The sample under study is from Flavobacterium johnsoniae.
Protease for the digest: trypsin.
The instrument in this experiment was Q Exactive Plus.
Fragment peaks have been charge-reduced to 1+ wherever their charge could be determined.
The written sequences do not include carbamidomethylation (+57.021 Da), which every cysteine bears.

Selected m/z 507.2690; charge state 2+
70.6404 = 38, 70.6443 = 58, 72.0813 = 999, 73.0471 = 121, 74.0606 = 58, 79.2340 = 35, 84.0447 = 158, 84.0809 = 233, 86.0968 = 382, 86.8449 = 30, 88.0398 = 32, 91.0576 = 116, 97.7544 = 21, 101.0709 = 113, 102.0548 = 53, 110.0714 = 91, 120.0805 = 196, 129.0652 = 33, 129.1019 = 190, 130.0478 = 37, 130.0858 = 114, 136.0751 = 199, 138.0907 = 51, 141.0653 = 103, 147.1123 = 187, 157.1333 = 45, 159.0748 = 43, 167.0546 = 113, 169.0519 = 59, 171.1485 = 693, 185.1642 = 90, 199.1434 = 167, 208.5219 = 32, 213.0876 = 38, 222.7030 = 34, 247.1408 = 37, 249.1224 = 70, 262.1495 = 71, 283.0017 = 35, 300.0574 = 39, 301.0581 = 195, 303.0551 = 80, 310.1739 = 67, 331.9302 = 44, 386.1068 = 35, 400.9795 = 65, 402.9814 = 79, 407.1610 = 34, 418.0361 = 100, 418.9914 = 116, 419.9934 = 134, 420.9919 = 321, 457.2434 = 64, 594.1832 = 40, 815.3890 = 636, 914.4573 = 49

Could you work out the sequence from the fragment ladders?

The neutral mass of the precursor (m/z 507.2690, 2+) is 1012.523 Da.

From the C-terminus, the y series, with water plus one proton (19.018) as its origin:
y1 147.1123: +128.0945 = K
y2 310.1739: +163.0616 = Y
y3 457.2434: +147.0695 = F
y 815.3890: +358.1456 = a gap that this step does not resolve
y 914.4573: +99.0683 = V
The last y ion falls 99.07 short of MH+, which corresponds to V

These steps get as far as VV[gap 358.1456]FYK, leaving the gaps open.

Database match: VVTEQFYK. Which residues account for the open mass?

Gap 358.1456 -> TEQ (358.149)
Total: 1012.523 Da calculated, 1012.523 Da from the precursor.

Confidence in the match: firm
Annotation:
* 72.08 = Imm-V
* 74.06 = Imm-T
* 84.04 = Imm-E-H2O
* 84.08 = Imm-K-NH3
* 101.07 = Imm-Q
* 102.05 = Imm-E
* 120.08 = Imm-F
* 129.10 = y1-H2O
* 130.09 = y1-NH3
* 136.08 = Imm-Y
* 147.11 = y1
* 171.15 = a2
* 199.14 = b2
* 310.17 = y2
* 457.24 = y3
* 815.39 = y6
* 914.46 = y7